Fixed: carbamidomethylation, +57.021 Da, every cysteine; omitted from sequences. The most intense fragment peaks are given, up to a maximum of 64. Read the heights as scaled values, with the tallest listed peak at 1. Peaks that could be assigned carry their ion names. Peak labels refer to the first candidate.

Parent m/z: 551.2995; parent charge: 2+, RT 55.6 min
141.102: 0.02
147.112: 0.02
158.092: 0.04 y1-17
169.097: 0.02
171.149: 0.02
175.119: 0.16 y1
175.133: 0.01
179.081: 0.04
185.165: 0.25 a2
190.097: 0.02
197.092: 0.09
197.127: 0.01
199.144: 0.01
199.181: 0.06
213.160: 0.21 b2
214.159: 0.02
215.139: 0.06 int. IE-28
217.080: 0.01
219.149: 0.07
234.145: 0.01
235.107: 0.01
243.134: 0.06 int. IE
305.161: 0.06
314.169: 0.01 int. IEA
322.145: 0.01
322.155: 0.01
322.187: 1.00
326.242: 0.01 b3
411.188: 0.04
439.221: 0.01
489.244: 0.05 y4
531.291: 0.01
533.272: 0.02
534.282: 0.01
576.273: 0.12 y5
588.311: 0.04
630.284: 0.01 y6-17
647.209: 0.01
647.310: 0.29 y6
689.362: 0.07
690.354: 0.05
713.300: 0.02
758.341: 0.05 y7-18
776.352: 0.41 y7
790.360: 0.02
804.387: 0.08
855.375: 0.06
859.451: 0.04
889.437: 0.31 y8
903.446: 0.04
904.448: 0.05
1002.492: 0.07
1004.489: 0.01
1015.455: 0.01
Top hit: VLIEASGQER, probability 0.99
Calculated mass: 1100.5826 Da
Explained intensity: 49%
Backbone bonds with an ion: 6 of 9
Observed mass: 1100.584 Da
Order not fixed by the main ion series: V1-L2, G7-E9

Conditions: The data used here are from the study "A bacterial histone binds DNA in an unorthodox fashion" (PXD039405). The sample: organism: Bdellovibrio bacteriovorus; material: cells; extract: whole cell extract; method: Q Exactive, HCD, 120 min gradient. Digested with trypsin. For these spectra the fragmentation method was HCD.